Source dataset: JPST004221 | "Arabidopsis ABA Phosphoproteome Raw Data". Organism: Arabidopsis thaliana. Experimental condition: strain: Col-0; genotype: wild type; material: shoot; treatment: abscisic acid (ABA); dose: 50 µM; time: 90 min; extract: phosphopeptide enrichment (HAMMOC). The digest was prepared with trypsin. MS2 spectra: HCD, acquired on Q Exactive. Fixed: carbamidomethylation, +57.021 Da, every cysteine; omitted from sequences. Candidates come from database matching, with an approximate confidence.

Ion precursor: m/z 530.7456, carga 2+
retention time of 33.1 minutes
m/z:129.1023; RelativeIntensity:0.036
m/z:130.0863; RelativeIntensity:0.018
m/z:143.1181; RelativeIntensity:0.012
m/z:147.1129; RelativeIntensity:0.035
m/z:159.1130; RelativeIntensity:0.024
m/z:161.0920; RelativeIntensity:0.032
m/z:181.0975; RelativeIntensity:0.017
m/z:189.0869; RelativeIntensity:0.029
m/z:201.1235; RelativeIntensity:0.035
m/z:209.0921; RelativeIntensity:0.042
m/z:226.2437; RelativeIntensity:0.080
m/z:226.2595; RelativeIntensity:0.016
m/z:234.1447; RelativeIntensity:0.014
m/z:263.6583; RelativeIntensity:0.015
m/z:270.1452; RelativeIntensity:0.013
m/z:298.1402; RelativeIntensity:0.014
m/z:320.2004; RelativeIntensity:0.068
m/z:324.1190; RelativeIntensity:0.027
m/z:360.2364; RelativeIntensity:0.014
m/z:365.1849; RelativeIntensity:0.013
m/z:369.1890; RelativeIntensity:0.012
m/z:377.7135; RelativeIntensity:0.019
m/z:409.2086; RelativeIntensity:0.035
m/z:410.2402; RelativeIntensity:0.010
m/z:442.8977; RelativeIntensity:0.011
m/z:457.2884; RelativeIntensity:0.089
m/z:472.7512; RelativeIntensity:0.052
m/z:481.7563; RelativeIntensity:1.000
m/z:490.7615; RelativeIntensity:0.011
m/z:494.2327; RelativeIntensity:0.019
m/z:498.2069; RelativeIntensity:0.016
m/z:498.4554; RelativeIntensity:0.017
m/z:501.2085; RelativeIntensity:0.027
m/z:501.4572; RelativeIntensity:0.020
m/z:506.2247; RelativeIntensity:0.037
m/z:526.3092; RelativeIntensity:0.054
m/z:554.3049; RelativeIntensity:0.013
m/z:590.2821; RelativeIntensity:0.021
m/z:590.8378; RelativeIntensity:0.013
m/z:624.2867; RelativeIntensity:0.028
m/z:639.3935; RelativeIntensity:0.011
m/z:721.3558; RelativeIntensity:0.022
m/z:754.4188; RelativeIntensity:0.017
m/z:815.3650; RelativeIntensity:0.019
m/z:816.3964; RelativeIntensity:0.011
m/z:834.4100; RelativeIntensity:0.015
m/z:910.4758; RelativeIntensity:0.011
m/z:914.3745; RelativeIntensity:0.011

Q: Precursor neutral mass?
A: It is 1059.477 Da, since (m/z − 1.00728) × 2 gives that value.

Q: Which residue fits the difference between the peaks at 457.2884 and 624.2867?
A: That is a gap of 166.9983, so it matches serine (S) with phosphorylation (residue mass 166.9984).

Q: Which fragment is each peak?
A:
147.1129,y1
360.2364,y3
457.2884,y4
624.2867,y5
369.1890,y6²⁺
209.0921,b2
324.1190,b3
914.3745,b8
129.1023,y1-H2O
130.0863,y1-NH3
526.3092,y5-H3PO4
263.6583,y5-H3PO4²⁺
639.3935,y6-H3PO4
320.2004,y6-H3PO4²⁺
754.4188,y7-H3PO4
377.7135,y7-H3PO4²⁺
506.2247,b5-H3PO4
816.3964,b8-H3PO4
181.0975,a2
481.7563,precursor-H3PO4²⁺

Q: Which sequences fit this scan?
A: [-17.0265]-QPDIS[+79.9663]PGRK
Certainty: confident, 99%
Runners-up: nothing close

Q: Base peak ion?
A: m/z 481.7563: precursor-H3PO4²⁺, the whole peptide after loss of phosphoric acid.